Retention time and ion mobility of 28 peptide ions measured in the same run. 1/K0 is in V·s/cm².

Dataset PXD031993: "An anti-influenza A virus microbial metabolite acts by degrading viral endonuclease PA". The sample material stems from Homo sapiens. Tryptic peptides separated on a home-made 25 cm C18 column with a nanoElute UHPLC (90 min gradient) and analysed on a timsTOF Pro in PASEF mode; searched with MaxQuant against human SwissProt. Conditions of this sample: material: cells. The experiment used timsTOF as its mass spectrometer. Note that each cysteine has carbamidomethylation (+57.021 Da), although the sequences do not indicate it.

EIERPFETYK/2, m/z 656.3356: 24.4 min, 1/K0 0.970
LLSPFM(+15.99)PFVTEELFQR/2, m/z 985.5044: 86.3 min, 1/K0 1.166
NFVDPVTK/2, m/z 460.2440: 25.9 min, 1/K0 0.822
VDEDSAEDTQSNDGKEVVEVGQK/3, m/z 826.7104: 18.6 min, 1/K0 0.947
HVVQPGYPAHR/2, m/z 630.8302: 7.7 min, 1/K0 0.949
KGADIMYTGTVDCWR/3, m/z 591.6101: 42.3 min, 1/K0 0.867
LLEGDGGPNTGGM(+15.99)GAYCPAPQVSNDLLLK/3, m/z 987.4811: 61.8 min, 1/K0 1.033
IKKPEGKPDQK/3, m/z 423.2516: 4.2 min, 1/K0 0.767
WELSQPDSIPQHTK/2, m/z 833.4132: 33.1 min, 1/K0 1.072
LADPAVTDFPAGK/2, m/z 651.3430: 39.4 min, 1/K0 0.958
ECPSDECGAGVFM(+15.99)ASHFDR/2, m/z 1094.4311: 34.9 min, 1/K0 1.203
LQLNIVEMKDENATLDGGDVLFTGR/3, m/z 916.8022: 72.6 min, 1/K0 1.044
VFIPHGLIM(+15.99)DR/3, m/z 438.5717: 42.9 min, 1/K0 0.801
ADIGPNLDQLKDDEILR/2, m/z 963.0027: 56.8 min, 1/K0 1.150
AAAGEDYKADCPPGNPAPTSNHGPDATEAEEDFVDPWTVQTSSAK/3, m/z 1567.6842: 53.4 min, 1/K0 1.306
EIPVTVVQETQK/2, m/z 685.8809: 35.0 min, 1/K0 1.023
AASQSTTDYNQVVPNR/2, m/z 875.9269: 21.3 min, 1/K0 1.107
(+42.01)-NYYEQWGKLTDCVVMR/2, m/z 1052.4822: 69.9 min, 1/K0 1.207
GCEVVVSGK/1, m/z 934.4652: 10.6 min, 1/K0 1.088
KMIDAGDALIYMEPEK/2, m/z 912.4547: 55.4 min, 1/K0 1.139
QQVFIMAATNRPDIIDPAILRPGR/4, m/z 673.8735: 67.3 min, 1/K0 0.976
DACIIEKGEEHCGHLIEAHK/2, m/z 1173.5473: 19.4 min, 1/K0 1.296
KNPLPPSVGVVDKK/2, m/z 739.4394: 20.1 min, 1/K0 1.008
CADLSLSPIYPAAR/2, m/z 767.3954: 54.4 min, 1/K0 1.042
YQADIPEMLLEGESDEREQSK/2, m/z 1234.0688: 59.9 min, 1/K0 1.300
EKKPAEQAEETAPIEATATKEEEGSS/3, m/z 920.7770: 20.1 min, 1/K0 1.009
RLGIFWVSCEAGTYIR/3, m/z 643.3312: 67.6 min, 1/K0 0.865
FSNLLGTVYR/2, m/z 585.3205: 52.7 min, 1/K0 0.918